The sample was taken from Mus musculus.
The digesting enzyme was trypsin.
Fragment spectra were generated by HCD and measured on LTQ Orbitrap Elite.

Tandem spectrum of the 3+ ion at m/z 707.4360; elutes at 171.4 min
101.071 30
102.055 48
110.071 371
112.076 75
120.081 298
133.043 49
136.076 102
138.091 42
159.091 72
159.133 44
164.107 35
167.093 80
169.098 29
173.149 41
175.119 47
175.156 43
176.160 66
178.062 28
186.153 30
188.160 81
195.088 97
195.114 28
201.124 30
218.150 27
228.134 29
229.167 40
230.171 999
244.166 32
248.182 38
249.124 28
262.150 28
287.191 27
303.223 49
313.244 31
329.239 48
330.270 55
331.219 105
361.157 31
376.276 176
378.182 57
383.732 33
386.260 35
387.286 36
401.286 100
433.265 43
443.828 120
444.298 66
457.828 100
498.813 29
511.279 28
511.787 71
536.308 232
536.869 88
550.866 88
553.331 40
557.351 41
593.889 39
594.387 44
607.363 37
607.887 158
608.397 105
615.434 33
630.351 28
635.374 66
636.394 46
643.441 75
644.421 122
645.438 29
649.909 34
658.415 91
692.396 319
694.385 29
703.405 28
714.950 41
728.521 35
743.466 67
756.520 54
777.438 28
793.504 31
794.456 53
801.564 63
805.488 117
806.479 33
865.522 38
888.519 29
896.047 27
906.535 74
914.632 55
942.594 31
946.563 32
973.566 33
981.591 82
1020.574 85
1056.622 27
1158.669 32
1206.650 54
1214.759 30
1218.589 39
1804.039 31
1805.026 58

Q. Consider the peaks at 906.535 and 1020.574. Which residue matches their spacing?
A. The gap comes to 114.039. The residue that fits is asparagine (N), residue mass 114.043.

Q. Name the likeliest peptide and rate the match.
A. {"(tmt)-TIK(tmt)LWNTLGVC(cam)K(tmt)": "99%"}

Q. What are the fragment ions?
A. 230.171 (whole tag) | 692.396 (y_4) | 536.308 (y_2) | 376.276 (y_1) | 607.887 (b_6++) | 805.488 (y_5) | 331.219 (b_1) | 401.286 (b_3++) | 457.828 (b_4++) | 658.415 (b_7++) | 550.866 (b_5++) | 1020.574 (y_7) | 906.535 (y_6) | 159.091 (Imm-W) | 743.466 (b_9++) | 444.298 (b_2) | 635.374 (y_3) | 801.564 (b_3) | 914.632 (b_4) | 1206.650 (y_8) | 133.043 (Imm-C(cam)) | 303.223 (a_1) | 714.950 (b_8++) | 649.909 (b_7-NH3++) | 1214.759 (b_6) | 888.519 (y_6-H2O)

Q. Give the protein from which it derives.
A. Small ribosomal subunit protein RACK1 (Rack1, P68040), residues 128 to 139.

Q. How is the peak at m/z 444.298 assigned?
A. That's b_2 at m/z 444.298, in other words the first 2 residues (TI), charge 1+.

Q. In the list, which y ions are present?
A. y1, y2, y3, y4, y5, y6, y7 and y8.

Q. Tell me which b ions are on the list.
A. b1, b2, b3, b4, b5, b6, b7, b8 and b9.